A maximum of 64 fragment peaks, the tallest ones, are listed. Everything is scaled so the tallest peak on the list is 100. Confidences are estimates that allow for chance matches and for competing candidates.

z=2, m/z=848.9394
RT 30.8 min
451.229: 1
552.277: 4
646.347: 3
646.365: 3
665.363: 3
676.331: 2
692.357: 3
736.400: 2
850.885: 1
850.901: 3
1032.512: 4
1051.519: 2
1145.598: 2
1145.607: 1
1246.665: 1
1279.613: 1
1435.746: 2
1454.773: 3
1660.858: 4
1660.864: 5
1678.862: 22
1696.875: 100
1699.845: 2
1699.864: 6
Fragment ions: 646.365 [y6], 1032.512 [y10], 1145.598 [y11 +I], 1246.665 [y12 +T], 692.357 [y13²⁺ +H], 451.229 [b4], 552.277 [b5 +T], 665.363 [b6 +I], 736.400 [b7 +A], 1051.519 [b10 +NNS], 1279.613 [b12 +PM], 1696.875 [p]
Putative IDs: {"ELAHTIANNSPMAISK": "fairly confident"}
Elemental formula: C72H121N21O24S
Calculated mass: 1695.8614 Da
Precursor mass error: +1.7 ppm
Explained intensity: 70%
Cleavages seen: 7 of 15
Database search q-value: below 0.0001
Order not fixed by the main ion series: E1-A3, N8-S10, P11-M12, A13-K16

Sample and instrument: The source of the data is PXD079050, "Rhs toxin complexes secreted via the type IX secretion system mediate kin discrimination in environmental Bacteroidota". The sample material stems from Chryseobacterium nematophagum. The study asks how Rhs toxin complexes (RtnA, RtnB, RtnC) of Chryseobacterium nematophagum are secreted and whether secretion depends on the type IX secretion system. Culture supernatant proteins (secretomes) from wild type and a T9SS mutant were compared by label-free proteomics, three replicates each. The sample: material: culture supernatant (secreted proteins); genotype: wild type; time: overnight culture; extract: TCA precipitation. Proteins were proteolysed with trypsin. Mass spectrometer: timsTOF HT.